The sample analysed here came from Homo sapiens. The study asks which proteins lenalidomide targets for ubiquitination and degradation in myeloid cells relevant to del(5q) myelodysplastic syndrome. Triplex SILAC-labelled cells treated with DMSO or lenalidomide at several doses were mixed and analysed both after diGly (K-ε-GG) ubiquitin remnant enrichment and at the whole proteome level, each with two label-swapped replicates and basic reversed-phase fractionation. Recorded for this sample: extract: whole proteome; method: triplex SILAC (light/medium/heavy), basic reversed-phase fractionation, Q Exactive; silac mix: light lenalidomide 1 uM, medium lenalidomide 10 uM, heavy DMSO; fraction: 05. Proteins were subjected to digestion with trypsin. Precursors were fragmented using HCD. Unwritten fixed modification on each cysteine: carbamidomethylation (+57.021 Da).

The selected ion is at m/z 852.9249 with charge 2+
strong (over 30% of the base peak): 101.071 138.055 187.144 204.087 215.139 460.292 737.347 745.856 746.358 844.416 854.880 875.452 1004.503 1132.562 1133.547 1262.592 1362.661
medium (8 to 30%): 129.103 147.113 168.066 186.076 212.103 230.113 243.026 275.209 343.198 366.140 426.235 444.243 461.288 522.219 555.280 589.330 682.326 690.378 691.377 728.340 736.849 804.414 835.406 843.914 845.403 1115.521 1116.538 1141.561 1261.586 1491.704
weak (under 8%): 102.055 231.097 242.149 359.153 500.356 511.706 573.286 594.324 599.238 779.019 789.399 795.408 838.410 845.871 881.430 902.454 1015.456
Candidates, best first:
1. TLQTEQEANTEGQKK (near certain, 99%)
Modified residues: none | Molecular formula: C69H117N21O29 | Precursor mass error: +1.5 ppm | Cleavages seen: 12 of 14 | Observed mass: 1703.835 Da | Residues whose order the peaks leave open: T1-L2, G12-Q13
Labelled peaks:
| m/z | ion |
|---|---|
| 187.14 | a2 |
| 101.07 | imm(Q) |
| 1362.66 | y12 |
| 737.35 | y13-NH3^2 |
| 1132.56 | y10 |
| 746.36 | y13^2 isotope |
| 875.45 | y8 |
| 1004.50 | y9 |
| 844.42 | p-NH3^2 |
| 215.14 | b2 |
| 460.29 | y4 |
| 1262.59 | y11 isotope |
| 745.86 | y13^2 |
| 736.85 | y13-H2O^2 |
| 343.20 | b3 |
| 804.41 | y7 |
| 1261.59 | y11 |
| 589.33 | y5 |
| 129.10 | y1-H2O |
| 230.11 | int(QT) |
| 843.91 | p-H2O^2 |
| 555.28 | b5-H2O |
| 212.10 | int(QT-H2O) |
| 444.24 | b4 |
| 1115.52 | y10-NH3 |
| 275.21 | y2 |
| 147.11 | y1 |
| 1116.54 | b10 |
| 426.24 | b4-H2O |
| 690.38 | y6 |
| 102.06 | imm(E) |
| 573.29 | b5 |
| 242.15 | int(LQ) |
| 1015.46 | b9 |
| 359.15 | int(QTE) |
| 231.10 | int(TE) |